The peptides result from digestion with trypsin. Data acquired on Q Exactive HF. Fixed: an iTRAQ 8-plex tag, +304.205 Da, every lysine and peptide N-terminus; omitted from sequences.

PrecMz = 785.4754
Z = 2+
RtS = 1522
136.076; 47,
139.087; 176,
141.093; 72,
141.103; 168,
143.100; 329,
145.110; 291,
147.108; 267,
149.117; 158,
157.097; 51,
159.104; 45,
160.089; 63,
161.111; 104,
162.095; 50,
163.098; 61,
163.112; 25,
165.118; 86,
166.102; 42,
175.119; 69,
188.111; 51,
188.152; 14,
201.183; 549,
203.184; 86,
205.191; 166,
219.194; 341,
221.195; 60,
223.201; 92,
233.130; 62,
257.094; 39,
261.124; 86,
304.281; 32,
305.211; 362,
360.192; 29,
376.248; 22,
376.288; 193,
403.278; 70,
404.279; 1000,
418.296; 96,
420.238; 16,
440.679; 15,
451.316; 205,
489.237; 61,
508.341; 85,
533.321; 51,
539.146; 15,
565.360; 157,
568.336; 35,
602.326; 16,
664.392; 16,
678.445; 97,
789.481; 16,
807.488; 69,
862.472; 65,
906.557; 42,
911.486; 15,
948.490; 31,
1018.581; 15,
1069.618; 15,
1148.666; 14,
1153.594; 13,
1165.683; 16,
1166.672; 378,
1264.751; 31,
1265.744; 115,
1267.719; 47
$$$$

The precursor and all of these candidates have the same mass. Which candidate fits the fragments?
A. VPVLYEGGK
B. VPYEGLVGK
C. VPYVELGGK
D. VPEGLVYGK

Selected: C, VPYVELGGK.

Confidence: 0.99
Peak annotations: 451.316 (y1), 508.341 (y2), 565.360 (y3), 678.445 (y4), 807.488 (y5), 906.557 (y6), 1069.618 (y7), 1166.672 (y8), 404.279 (b1), 664.392 (b3), 789.481 (y5-H2O), 1148.666 (y8-H2O), 376.288 (a1), 360.192 (internal PYV), 489.237 (internal PYVE), 136.076 (Imm-Y), 305.211 (intact tag)